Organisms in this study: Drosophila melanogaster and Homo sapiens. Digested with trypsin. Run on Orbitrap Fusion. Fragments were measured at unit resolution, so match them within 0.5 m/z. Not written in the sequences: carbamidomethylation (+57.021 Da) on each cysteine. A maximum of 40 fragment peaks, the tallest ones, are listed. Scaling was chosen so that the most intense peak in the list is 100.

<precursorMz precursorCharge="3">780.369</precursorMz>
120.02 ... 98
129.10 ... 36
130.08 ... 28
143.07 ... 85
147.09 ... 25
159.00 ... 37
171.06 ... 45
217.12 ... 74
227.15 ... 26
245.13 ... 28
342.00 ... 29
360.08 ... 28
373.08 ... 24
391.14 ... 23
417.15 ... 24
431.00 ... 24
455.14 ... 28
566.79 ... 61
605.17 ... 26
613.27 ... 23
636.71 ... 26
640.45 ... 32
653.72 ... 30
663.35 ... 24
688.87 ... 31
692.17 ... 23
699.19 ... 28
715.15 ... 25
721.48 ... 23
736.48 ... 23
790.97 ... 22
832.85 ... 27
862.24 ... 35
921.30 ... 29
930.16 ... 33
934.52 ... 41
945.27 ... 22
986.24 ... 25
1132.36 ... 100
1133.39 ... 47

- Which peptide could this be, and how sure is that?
  1) AVMDLANFTPFPDEWTIEDK: 99%

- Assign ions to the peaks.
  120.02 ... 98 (F immonium)
129.10 ... 36 (y(1)-H2O)
130.08 ... 28 (?)
143.07 ... 85 (a(2))
147.09 ... 25 (y(1))
159.00 ... 37 (W immonium)
171.06 ... 45 (b(2))
217.12 ... 74 (?)
227.15 ... 26 (?)
245.13 ... 28 (y(2)-NH3)
342.00 ... 29 (?)
360.08 ... 28 (?)
373.08 ... 24 (y(3)-H2O)
391.14 ... 23 (y(3))
417.15 ... 24 (b(4))
431.00 ... 24 (?)
455.14 ... 28 (?)
566.79 ... 61 (y(9)++)
605.17 ... 26 (y(5))
613.27 ... 23 (?)
636.71 ... 26 (?)
640.45 ... 32 (y(10)++)
653.72 ... 30 (?)
663.35 ... 24 (?)
688.87 ... 31 (y(11)++)
692.17 ... 23 (?)
699.19 ... 28 (?)
715.15 ... 25 (b(7))
721.48 ... 23 (?)
736.48 ... 23 (?)
790.97 ... 22 (?)
832.85 ... 27 (?)
862.24 ... 35 (b(8))
921.30 ... 29 (?)
930.16 ... 33 (?)
934.52 ... 41 (?)
945.27 ... 22 (b(9)-H2O)
986.24 ... 25 (?)
1132.36 ... 100 (y(9))
1133.39 ... 47 (y(9) isotope)

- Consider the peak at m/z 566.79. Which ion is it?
  Assignment for m/z 566.79: y(9)++, i.e. the last 9 residues (PDEWTIEDK), charge 2+.

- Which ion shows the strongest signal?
  What appears at m/z 1132.36 is y(9), namely the last 9 residues (PDEWTIEDK), charge 1+.